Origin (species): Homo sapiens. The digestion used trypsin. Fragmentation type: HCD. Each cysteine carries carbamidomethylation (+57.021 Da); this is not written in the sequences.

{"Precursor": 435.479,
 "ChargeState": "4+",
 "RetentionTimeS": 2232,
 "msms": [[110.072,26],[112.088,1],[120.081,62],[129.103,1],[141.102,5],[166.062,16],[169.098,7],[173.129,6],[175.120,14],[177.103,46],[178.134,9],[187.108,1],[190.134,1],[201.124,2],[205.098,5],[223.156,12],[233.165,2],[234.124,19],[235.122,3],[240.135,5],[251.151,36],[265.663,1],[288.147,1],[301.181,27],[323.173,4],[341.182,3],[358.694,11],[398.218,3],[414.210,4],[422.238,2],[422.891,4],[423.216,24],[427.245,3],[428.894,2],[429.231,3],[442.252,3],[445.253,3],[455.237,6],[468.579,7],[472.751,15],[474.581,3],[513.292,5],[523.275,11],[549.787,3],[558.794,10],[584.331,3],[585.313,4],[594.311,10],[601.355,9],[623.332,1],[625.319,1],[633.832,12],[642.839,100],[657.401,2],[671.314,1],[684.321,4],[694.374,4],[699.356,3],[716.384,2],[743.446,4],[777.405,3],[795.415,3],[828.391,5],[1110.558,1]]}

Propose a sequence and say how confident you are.
GFLHPAATVEDAAQRR
Est. probability: 99%

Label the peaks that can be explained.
{"y1 +R": 175.12, "y4 2+ +AQR": 265.66, "y5 +A": 601.36, "y5 2+": 301.18, "y5 3+": 201.12, "y6 +D": 716.38, "y6 2+": 358.69, "y7 2+ +E": 423.22, "y8 2+ +V": 472.75, "y9 2+ +T": 523.28, "y10 2+ +A": 558.79, "y11 2+ +A": 594.31, "y12 2+ +P": 642.84, "y12 3+": 428.89, "y13 3+ +H": 474.58, "b2 +GF": 205.10, "b4 +LH": 455.24, "b6 +PA": 623.33, "b7 +A": 694.37, "b8 +T": 795.42, "y3-NH3": 442.25, "y4-NH3": 513.29, "y5-NH3": 584.33, "y6-NH3": 699.36, "y7-NH3": 828.39, "y7-H2O 2+": 414.21, "y10-H2O 2+": 549.79, "y12-H2O 2+": 633.83, "b8-H2O": 777.41, "a2": 177.10, "a4": 427.25, "internal PA-CO": 141.10, "internal PA": 169.10, "internal LH-CO": 223.16, "internal PAA": 240.14, "internal LH": 251.15, "internal PAAT": 341.18, "internal FLH": 398.22, "immonium H": 110.07, "immonium R-NH3": 112.09, "immonium F": 120.08, "y12 3+ isotope": 429.23}

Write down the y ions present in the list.
y1, y4, y5, y6, y7, y8, y9, y10, y11, y12 and y13.